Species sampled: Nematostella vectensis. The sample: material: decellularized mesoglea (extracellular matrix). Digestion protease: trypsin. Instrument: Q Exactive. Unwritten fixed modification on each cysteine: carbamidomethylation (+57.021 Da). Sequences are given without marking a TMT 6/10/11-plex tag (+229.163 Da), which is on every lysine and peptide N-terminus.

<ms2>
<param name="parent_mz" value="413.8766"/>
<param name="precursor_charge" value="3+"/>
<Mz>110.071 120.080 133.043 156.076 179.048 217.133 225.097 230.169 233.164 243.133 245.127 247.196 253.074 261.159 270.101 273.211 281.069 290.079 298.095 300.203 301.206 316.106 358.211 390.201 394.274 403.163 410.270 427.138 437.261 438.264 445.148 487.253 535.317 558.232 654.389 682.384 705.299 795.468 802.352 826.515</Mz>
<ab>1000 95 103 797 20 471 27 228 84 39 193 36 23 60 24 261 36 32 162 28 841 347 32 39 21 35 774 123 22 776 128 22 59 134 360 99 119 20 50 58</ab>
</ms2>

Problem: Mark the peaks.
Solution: y1 +H = 156.076 | y2 +C = 316.106 | y3 +E = 445.148 | y4 +I = 558.232 | y5 +F = 705.299 | y6 +P = 802.352 | b1 +A = 301.206 | b2 +H = 438.264 | b3 +P = 535.317 | b4 +F = 682.384 | b5 +I = 795.468 | y2-H2O = 298.095 | y3-H2O = 427.138 | a1 = 273.211 | a2 = 410.270 | a4 = 654.389 | internal PF-CO = 217.133 | internal FI-CO = 233.164 | internal IE = 243.133 | internal PF = 245.127 | internal FI = 261.159 | internal EC = 290.079 | internal PFI = 358.211 | internal FIE = 390.201 | internal IEC = 403.163 | internal PFIE = 487.253 | imm(H) = 110.071 | imm(F) = 120.080 | imm(C(cam)) = 133.043 | intact tag = 230.169

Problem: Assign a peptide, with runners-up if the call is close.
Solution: AHPFIECH (0.99)

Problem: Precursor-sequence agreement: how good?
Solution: A theoretical m/z of 413.8762 puts the error at +0.8 ppm.